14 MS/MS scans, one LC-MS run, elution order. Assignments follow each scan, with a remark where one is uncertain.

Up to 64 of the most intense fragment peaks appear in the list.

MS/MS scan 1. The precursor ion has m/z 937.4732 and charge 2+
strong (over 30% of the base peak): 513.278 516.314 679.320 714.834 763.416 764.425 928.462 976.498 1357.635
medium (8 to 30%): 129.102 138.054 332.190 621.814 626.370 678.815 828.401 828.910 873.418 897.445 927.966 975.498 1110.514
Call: RLQDIHPDHEDAINAK picked at isotope +2 (prob. 90%)
Interpreted peaks: 129.102: y_1-18, 332.190: y_3, 513.278: b_4, 516.314: y_5, 626.370: b_5, 678.815: b_11(2+), 679.320: b_11(2+)+i, 763.416: b_6, 764.425: b_6+i, 897.445: y_8, 927.966: parent-17(2+), 928.462: parent-17(2+)+i, 975.498: b_8, 976.498: b_8+i

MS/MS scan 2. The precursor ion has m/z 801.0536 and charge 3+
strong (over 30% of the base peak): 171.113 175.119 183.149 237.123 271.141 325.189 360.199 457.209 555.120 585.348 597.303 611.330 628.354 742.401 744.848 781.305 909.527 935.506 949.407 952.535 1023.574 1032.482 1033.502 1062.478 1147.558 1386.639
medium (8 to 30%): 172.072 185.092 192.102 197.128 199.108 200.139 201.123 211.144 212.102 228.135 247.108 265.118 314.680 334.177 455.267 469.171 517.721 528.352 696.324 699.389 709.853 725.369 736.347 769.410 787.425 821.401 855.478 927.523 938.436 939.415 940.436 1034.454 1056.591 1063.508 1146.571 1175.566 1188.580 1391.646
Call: YTYGINISPPFDPNSHPESHK picked at isotope +1 (prob. 85%)
Interpreted peaks: 237.123: a_2, 247.108: b_2-18, 265.118: b_2, 597.303: y_5, 696.324: y_12(2+), 736.347: y_13-17(2+), 744.848: y_13(2+), 821.401: y_7, 1032.482: y_9, 1391.646: y_12

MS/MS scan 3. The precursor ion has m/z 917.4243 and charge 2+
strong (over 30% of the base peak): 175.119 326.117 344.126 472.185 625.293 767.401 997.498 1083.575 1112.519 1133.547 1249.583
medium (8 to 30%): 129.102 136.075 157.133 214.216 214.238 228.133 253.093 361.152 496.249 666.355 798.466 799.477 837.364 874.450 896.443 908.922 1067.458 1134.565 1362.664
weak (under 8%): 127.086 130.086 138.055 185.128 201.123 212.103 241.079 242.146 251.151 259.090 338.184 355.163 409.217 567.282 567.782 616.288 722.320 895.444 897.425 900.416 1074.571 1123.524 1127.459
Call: C(pyrocam)TVQLHDTETGLSAYR (prob. 70%)
Interpreted peaks: 136.075: imm(Y), 175.119: y_1, 201.123: int(TV), 228.133: int(VQ), 251.151: int(LH), 253.093: int(HD), 326.117: b_3-18, 338.184: y_2, 344.126: b_3, 409.217: y_3, 472.185: b_4, 496.249: y_4, 616.288: y_11-18(2+), 625.293: y_11(2+), 666.355: y_6, 722.320: b_6, 767.401: y_7, 837.364: b_7, 896.443: y_8, 908.922: parent-17(2+), 997.498: y_9, 1067.458: b_9, 1112.519: y_10, 1249.583: y_11, 1362.664: y_12

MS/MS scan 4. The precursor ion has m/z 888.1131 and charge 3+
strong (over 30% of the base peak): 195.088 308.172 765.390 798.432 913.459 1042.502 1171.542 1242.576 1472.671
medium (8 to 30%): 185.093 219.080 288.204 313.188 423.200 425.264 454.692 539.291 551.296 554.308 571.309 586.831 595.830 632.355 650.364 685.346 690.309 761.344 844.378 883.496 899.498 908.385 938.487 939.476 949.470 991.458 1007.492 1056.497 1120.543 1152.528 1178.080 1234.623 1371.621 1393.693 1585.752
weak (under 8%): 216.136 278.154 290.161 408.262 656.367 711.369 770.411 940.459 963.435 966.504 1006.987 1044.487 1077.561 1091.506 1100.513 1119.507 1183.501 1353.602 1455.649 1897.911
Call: M(ox)GRPIQR(cit)TDAAEELKNAFELAER (prob. 25%)
Interpreted peaks: 539.291: y_9(2+), 571.309: b_5, 586.831: y_10-18(2+), 595.830: y_10(2+), 939.476: b_8-18, 940.459: b_8-17, 949.470: y_8, 1077.561: y_9, 1455.649: b_13-17, 1472.671: b_13, 1585.752: b_14

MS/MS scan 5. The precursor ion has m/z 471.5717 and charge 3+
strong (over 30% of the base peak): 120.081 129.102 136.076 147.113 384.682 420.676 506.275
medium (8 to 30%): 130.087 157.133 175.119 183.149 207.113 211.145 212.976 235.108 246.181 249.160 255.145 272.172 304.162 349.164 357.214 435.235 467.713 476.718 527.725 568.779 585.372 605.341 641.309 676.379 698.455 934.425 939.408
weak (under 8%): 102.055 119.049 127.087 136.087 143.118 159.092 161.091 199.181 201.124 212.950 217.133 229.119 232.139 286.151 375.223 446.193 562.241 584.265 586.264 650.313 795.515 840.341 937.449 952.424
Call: IYALPEDVVEVK, carrying a calcium ion in place of two protons (+37.947 Da) at an undetermined site (prob. 90%)
Interpreted peaks: 102.055: imm(E), 129.102: y_1-18, 130.087: y_1-17, 136.076: imm(Y), 147.113: y_1, 246.181: y_2, 249.160: a_2, 357.214: y_3-18, 375.223: y_3, 467.713: y_8-18(2+), 476.718: y_8(2+), 568.779: y_10(2+), 641.309: y_11-18(2+), 650.313: y_11(2+), 840.341: b_7, 934.425: y_8-18, 939.408: b_8, 952.424: y_8
Probable co-eluting peptide: TSAC(cam)GLFAVAYPR, charge 3, m/z 471.57; its peaks: 175.119: y_1, 272.172: y_2, 435.235: y_3, 506.275: y_4, 605.341: y_5, 676.379: y_6

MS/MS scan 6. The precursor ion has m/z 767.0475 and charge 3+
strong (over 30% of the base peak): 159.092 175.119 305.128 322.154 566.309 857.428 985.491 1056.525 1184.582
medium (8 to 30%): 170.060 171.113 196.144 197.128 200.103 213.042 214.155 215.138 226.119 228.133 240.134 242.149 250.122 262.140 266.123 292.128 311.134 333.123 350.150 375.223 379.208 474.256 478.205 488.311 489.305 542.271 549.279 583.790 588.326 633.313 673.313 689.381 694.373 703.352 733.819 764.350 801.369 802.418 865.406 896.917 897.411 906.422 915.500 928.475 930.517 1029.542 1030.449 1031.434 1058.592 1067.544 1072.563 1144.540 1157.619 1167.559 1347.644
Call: QIEKELNDTC(cam)HDVLDLLDK picked at isotope +1 (prob. 50%) or QIEKELN(deam)DTC(cam)HDVLDLLDK (prob. 5%)
Interpreted peaks for the first candidate: 214.155: a_2, 242.149: b_2, 262.140: y_2, 375.223: y_3, 488.311: y_4, 733.819: b_12-17(2+), 896.917: b_15-18(2+), 897.411: b_15-17(2+), 930.517: y_8

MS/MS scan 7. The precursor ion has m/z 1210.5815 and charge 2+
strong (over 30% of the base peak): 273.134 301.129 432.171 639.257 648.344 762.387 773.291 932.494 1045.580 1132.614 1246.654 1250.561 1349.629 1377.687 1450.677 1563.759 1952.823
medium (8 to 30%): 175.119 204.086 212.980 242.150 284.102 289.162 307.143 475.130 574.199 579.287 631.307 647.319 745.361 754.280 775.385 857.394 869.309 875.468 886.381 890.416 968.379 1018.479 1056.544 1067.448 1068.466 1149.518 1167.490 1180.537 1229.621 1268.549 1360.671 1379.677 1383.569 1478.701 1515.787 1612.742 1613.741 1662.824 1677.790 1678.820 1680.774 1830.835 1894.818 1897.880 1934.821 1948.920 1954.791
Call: ALTDAGN(deam)NVLTVTMQDC(cam)NNVIR (prob. 65%) or ALTDAGNN(deam)VLTVTMQDC(cam)NNVIR (prob. 35%)
Interpreted peaks for the first candidate: 175.119: y_1, 775.385: y_6, 857.394: b_9, 890.416: y_7, 1018.479: y_8, 1149.518: y_9, 1250.561: y_10, 1349.629: y_11, 1450.677: y_12, 1563.759: y_13, 1662.824: y_14, 1948.920: y_17

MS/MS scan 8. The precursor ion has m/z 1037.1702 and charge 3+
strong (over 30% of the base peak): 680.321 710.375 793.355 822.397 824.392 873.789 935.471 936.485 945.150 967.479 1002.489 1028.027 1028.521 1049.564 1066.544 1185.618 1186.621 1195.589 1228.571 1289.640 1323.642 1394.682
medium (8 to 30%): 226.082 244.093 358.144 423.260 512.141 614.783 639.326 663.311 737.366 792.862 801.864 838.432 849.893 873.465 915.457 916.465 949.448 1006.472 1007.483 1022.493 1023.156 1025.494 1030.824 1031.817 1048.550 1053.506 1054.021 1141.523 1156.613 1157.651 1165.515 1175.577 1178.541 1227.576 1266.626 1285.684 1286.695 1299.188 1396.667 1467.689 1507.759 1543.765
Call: QDPSTLIHHESPMELAGAEVEQATDYIK (prob. 90%)
Interpreted peaks: 226.082: b_2-18, 244.093: b_2, 358.144: int(PME), 423.260: y_3, 614.783: b_11-17(2+), 639.326: y_5, 663.311: b_12-17(2+), 710.375: y_6, 792.862: b_14-18(2+), 793.355: b_14-17(2+), 801.864: b_14(2+), 838.432: y_7, 849.893: b_15-17(2+), 967.479: y_8, 1022.493: b_19(2+), 1066.544: y_9, 1141.523: b_10-17, 1178.541: y_10-17, 1195.589: y_10, 1227.576: b_11-18, 1228.571: b_11-17, 1266.626: y_11, 1323.642: y_12, 1394.682: y_13, 1507.759: y_14

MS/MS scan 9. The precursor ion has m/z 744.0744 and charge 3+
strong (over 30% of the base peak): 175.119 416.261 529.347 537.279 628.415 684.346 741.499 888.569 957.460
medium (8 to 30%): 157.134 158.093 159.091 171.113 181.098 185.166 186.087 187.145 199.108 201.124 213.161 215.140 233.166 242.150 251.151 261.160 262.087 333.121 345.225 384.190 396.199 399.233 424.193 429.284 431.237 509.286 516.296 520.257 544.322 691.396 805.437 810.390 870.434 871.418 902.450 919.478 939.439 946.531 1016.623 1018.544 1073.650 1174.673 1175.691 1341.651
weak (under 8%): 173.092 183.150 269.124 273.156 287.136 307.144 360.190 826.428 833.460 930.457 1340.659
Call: TANHLFWSPTGQFIVLAGLR picked at isotope +2 (prob. 99%)
Interpreted peaks: 158.093: y_1-17, 159.091: imm(W), 171.113: int(GL), 173.092: b_2, 175.119: y_1, 181.098: int(PT-18), 185.166: int(IV-28), 186.087: int(AN), 199.108: int(PT), 213.161: int(IV), 233.166: int(LF-28), 242.150: int(LAG), 251.151: int(HL), 261.160: int(LF), 269.124: b_3-18, 287.136: b_3, 345.225: y_3, 384.190: int(PTGQ), 396.199: a_4, 399.233: y_4-17, 416.261: y_4, 424.193: b_4, 509.286: a_5, 520.257: b_5-17, 529.347: y_5, 537.279: b_5, 628.415: y_6, 684.346: b_6, 741.499: y_7, 870.434: b_7, 888.569: y_8, 957.460: b_8, 1016.623: y_9, 1018.544: b_19-18(2+), 1073.650: y_10

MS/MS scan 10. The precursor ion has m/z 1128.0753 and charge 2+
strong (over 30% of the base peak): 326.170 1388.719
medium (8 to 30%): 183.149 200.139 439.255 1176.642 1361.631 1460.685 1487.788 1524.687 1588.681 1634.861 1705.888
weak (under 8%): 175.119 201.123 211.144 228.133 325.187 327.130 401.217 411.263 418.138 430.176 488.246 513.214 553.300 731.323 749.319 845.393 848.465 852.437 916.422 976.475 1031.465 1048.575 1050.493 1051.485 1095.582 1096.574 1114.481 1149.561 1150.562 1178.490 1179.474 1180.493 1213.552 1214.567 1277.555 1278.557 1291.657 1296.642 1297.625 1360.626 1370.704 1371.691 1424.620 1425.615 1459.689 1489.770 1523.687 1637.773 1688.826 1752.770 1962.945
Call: TSC(cam)SIAFVPDQSLMTQLSLR picked at isotope +1 (prob. 90%)
Interpreted peaks: 175.119: y_1, 201.123: int(SI), 418.138: b_4-18, 749.319: b_7-18, 848.465: y_7, 1048.575: y_9, 1176.642: y_10, 1291.657: y_11, 1370.704: y_12-18, 1371.691: y_12-17, 1388.719: y_12, 1487.788: y_13, 1634.861: y_14, 1705.888: y_15

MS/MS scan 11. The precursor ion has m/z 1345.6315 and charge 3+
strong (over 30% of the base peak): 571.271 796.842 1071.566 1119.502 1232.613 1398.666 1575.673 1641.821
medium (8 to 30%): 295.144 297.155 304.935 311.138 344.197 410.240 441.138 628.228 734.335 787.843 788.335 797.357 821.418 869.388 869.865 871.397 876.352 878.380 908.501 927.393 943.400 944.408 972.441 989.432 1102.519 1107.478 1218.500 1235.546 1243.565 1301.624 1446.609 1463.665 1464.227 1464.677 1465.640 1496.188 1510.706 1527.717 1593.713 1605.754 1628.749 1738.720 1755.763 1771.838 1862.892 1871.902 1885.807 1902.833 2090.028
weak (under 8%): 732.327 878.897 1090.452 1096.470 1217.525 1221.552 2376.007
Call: QATTEEFHYQLDEYFFLTEPAQLIFTHYPDDPK picked at isotope +1 (prob. 90%)
Interpreted peaks: 295.144: int(FF), 297.155: int(PAQ), 311.138: int(YF), 410.240: int(PAQL), 571.271: y_5, 732.327: b_12(2+), 734.335: y_6, 787.843: b_13-18(2+), 788.335: b_13-17(2+), 796.842: b_13(2+), 821.418: y_14(2+), 869.388: b_14-18(2+), 869.865: b_14-17(2+), 871.397: y_7, 878.380: b_14(2+), 927.393: b_8-17, 943.400: b_15-17(2+), 944.408: b_8, 972.441: y_8, 1090.452: b_9-17, 1107.478: b_9, 1119.502: y_9, 1217.525: b_10-18, 1218.500: b_10-17, 1232.613: y_10, 1235.546: b_10, 1446.609: b_12-17, 1463.665: b_12, 1464.227: y_24(2+), 1464.677: b_12+i, 1575.673: b_13-17, 1605.754: y_26-17(2+), 1641.821: y_14, 1738.720: b_14-17, 1755.763: b_14, 1771.838: b_29-18(2+), 1871.902: y_16, 1885.807: b_15-17, 1902.833: b_15, 2376.007: b_19-17

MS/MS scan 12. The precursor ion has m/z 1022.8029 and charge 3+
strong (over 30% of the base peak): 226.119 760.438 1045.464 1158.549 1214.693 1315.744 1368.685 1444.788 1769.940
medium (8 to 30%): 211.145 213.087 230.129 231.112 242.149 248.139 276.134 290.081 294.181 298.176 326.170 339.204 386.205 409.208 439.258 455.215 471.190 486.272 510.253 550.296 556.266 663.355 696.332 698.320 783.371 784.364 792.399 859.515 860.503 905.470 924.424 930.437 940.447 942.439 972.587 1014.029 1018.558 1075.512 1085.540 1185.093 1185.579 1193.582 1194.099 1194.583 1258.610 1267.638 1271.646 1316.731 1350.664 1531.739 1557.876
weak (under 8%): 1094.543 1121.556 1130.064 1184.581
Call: GVTNTNQGSVSAEC(cam)EYPLLDFSWTDFK picked at isotope +1 (prob. 90%)
Interpreted peaks: 294.181: y_2, 409.208: y_3, 439.258: int(PLLD), 510.253: y_4, 696.332: y_5, 698.320: b_7-17, 783.371: y_6, 930.437: y_7, 940.447: b_10-18, 1045.464: y_8, 1158.549: y_9, 1271.646: y_10, 1350.664: y_11-18, 1368.685: y_11, 1531.739: y_12

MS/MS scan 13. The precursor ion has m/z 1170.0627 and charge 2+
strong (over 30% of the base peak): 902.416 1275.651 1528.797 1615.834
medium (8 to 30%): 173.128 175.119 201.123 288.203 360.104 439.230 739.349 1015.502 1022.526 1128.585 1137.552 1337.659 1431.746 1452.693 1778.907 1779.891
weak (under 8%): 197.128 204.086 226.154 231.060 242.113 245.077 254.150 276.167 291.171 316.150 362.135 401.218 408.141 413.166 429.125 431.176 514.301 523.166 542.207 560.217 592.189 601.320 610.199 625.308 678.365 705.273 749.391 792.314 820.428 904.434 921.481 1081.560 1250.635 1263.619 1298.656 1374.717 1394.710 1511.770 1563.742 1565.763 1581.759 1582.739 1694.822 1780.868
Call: SIDDEYSPGVFLIYNWYTR picked at isotope +1 (prob. 99%)
Interpreted peaks: 173.128: a_2, 175.119: y_1, 201.123: b_2, 231.060: int(DD), 242.113: int(SPG), 245.077: int(DE), 254.150: int(PGV), 276.167: y_2, 316.150: b_3, 360.104: int(DDE), 401.218: int(PGVF), 408.141: int(DEY), 413.166: b_4-18, 431.176: b_4, 439.230: y_3, 514.301: int(PGVFL), 523.166: int(DDEY), 542.207: b_5-18, 560.217: b_5, 625.308: y_4, 705.273: b_6-18, 739.349: y_5, 792.314: b_7-18, 902.416: y_6, 1015.502: y_7, 1128.585: y_8, 1275.651: y_9, 1374.717: y_10, 1431.746: y_11, 1511.770: y_12-17, 1528.797: y_12, 1581.759: b_14-18, 1615.834: y_13, 1778.907: y_14

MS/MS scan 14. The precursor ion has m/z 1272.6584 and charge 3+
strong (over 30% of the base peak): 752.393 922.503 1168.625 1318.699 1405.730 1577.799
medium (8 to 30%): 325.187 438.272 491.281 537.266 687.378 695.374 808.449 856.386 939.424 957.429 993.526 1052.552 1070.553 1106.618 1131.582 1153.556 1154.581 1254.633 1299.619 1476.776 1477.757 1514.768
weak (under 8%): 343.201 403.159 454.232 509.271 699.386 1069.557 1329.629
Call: EAGLPAGVINFVPADGPVFGDTITASPDLAGINFTGSVK picked at isotope +1 (prob. 90%)
Interpreted peaks: 325.187: int(PAGV), 438.272: int(PAGVI), 454.232: int(PDLAG), 491.281: y_5, 537.266: int(PADGPV), 695.374: b_8, 752.393: y_7, 808.449: b_9, 922.503: b_10, 993.526: y_10, 1052.552: b_11-17, 1069.557: b_11, 1070.553: b_11+i, 1106.618: y_11, 1168.625: b_12, 1318.699: y_13, 1405.730: y_14, 1476.776: y_15, 1577.799: y_16

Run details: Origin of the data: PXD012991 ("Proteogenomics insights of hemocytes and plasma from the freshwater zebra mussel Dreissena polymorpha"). Origin (species): Dreissena polymorpha. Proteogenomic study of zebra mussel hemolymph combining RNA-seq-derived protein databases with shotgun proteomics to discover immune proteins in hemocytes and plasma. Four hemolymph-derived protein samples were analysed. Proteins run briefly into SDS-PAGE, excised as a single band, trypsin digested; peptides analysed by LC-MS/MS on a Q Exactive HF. The proteins underwent trypsin digestion.